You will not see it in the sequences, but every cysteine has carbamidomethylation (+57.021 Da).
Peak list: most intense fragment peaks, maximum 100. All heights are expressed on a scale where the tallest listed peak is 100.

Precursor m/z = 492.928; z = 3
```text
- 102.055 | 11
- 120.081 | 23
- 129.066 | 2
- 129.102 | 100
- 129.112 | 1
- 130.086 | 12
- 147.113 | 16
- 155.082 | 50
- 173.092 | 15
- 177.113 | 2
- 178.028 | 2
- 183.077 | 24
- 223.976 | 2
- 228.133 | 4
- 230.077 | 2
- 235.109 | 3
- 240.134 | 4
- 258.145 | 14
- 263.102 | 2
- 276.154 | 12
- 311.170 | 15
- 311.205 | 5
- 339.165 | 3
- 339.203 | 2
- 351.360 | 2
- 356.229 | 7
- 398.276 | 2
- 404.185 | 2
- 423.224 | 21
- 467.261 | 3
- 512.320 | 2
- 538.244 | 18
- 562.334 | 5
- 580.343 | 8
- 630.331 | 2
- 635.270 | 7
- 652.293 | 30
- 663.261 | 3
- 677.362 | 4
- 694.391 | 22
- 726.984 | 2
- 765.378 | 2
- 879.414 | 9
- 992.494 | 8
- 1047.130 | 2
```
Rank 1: EAGVKLNLNDFEK
Match probability: 0.99
Alternative assignments: none
Molecular formula: C65H105N17O22 | Bonds covered: 8 of 12 | Species: Nitrososphaera viennensis | Observed mass: 1475.762 Da | Residues the ladder does not order: E1-K5
Peak assignments: {"y1-H2O": 129.102, "y5": 652.293, "b2-H2O": 183.077, "immonium F": 120.081, "b7-H2O": 694.391, "y3": 423.224, "y4": 538.244, "y1": 147.113, "a2": 173.092, "y2-H2O": 258.145, "y1-NH3": 130.086, "y2": 276.154, "a1": 102.055, "y7": 879.414, "y8": 992.494, "b6-H2O": 580.343, "y5-NH3": 635.270, "int. KLN": 356.229, "int. LN": 228.133, "b4-H2O": 339.165, "int. DF-CO": 235.109, "b5-H2O": 467.261, "int. AG": 129.066, "y11-NH3++": 630.331, "y6": 765.378, "int. DF": 263.102, "int. GVKL": 398.276, "int. ND": 230.077}

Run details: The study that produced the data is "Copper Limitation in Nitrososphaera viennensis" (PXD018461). The origin of the sample is Nitrososphaera viennensis EN76. Recorded for this sample: strain: EN76; material: cells; treatment: copper limitation (TETA chelator); time: 13 days; extract: TRIzol protein extract. Proteolysis: trypsin. MS/MS acquired on Q Exactive Plus. Note that fragments of known charge are reported as if singly charged.